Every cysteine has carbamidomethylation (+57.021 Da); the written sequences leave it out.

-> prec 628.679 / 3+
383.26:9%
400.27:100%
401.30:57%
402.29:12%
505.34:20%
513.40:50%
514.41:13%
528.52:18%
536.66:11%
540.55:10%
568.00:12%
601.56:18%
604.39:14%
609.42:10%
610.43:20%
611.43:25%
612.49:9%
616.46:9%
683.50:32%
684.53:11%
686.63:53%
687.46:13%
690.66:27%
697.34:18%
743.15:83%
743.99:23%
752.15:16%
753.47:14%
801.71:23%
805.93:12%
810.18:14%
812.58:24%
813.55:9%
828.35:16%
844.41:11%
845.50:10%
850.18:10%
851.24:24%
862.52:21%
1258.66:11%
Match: LFLMPLEEVEGILPGAR
Posterior probability: 0.90
Alternatives: nothing close
Modifications: none; Calculated monoisotopic mass: 1883.0227 Da; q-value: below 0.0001; Observed mass: 1883.015 Da
Identified fragments: {"y4-NH3": 383.26, "y4": 400.27, "b4": 505.34, "y5": 513.40, "y5 13C": 514.41, "b10^2+": 601.56, "y6-NH3": 609.42, "y7": 683.50, "y7 13C": 684.53, "b12^2+": 686.63, "y13^2+": 690.66, "b13^2+": 743.15, "y8 or y15^2+": 812.58, "b7": 844.41, "b11": 1258.66}

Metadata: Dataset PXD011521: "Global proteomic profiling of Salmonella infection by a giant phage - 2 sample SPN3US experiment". Cells pelleted and boiled in SDS buffer; SDS-PAGE with six gel slices per lane; TCEP reduction, iodoacetamide alkylation, trypsin digestion; label-free HPLC-ESI-MS/MS on an LTQ Orbitrap Velos Pro. Digestion protease: trypsin. Instrument = LTQ Orbitrap Velos. Expect fragment mass errors of up to 0.5 m/z.